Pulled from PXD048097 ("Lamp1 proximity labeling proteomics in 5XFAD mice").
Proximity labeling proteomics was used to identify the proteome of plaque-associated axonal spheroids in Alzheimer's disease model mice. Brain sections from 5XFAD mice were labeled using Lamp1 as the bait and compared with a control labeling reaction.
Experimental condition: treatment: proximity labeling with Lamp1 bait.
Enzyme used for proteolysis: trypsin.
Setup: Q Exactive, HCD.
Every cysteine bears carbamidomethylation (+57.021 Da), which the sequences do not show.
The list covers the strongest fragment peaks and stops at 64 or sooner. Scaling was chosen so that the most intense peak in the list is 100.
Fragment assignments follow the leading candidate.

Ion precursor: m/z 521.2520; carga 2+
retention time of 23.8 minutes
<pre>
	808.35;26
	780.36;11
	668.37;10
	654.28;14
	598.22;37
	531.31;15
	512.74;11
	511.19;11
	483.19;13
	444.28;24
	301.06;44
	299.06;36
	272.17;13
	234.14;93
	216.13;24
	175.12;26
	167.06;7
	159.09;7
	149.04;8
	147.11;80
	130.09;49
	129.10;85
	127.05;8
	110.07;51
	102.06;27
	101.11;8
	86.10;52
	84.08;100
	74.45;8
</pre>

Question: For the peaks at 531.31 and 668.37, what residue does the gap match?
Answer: The step is 137.06; histidine (H) has residue mass 137.06 and matches it.

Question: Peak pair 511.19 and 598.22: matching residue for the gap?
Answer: With a residue mass of 87.03, serine (S) matches the gap of 87.03.

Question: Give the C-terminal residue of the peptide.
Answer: K, lysine.

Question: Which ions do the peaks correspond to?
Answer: 147.11 y1, 234.14 y2, 444.28 y4, 531.31 y5, 668.37 y6, 511.19 b5, 598.22 b6, 808.35 b8, 129.10 y1-H2O, 130.09 y1-NH3, 216.13 y2-H2O, 127.05 b2-H2O, 483.19 a5, 780.36 a8, 512.74 prec-NH3^2+, 84.08 K-NH3 immonium, 86.10 L/I immonium, 101.11 K immonium, 110.07 H immonium

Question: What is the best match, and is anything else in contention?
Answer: GSDNHSPISK [almost certain, 99%]

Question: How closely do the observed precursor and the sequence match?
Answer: Calc. m/z 521.2516, error +0.7 ppm.

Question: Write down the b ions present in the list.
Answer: b5, b6 and b8.